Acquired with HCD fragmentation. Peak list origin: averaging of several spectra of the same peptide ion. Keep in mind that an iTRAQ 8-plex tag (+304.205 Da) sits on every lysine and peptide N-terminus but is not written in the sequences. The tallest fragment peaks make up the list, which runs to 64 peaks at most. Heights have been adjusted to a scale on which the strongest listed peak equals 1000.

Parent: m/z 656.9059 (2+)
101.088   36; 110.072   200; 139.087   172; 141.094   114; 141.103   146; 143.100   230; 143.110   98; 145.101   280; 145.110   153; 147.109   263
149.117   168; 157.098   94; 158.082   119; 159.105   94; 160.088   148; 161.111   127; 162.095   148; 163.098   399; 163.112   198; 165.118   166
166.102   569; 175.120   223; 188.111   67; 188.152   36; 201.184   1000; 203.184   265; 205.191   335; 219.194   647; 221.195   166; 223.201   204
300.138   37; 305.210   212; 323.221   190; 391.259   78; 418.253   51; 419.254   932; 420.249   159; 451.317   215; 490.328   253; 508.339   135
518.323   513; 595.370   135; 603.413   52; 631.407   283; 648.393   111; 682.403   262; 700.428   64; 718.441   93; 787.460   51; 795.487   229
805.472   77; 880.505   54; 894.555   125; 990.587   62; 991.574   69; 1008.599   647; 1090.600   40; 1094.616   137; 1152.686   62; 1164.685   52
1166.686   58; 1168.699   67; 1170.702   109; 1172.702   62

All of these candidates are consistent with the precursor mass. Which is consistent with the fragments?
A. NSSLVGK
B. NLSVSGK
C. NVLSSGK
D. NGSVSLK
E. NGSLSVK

Selected: C, NVLSSGK.

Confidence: 99%
Marked peaks: 305.210 is cleaved tag, 391.259 is a1, 419.254 is b1, 451.317 is y1, 490.328 is a2, 508.339 is y2, 518.323 is b2, 595.370 is y3, 603.413 is a3, 631.407 is b3, 648.393 is precursor-NH3^2, 682.403 is y4, 700.428 is b4-H2O, 718.441 is b4, 787.460 is b5-H2O, 795.487 is y5, 805.472 is b5, 894.555 is y6